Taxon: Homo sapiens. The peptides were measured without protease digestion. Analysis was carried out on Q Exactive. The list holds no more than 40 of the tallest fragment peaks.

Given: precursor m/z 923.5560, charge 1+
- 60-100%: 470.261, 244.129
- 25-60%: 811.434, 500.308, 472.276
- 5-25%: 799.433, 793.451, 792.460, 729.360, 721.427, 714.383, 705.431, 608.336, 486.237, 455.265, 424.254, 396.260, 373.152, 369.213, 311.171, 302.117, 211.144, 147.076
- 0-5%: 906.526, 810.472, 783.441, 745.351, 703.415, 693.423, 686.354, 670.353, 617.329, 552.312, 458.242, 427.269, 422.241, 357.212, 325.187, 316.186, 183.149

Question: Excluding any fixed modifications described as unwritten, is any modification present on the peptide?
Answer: No, none.

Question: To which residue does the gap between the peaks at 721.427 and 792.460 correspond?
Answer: The spacing comes out at 71.033. That corresponds to alanine (A), residue mass 71.037.

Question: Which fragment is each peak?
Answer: 500.308 = y5; 810.472 = y8 +PNV; 211.144 = b2 +LP; 325.187 = b3 +N; 424.254 = b4 +V; 608.336 = b6 +PS; 721.427 = b7 +I; 792.460 = b8 +A; 793.451 = y8-NH3; 703.415 = b7-H2O; 183.149 = a2; 396.260 = a4; 906.526 = precursor-NH3; 311.171 = int(PNV); 369.213 = int(PSIA)

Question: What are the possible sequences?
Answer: {"LPNVPSIAL": 0.99}
Apparently also in the isolation window: LPPFPGPSL, charge 1, m/z 924.52; its peaks: 316.186 = y3; 455.265 = b4; 470.261 = y5; 617.329 = y6; 714.383 = y7; 811.434 = y8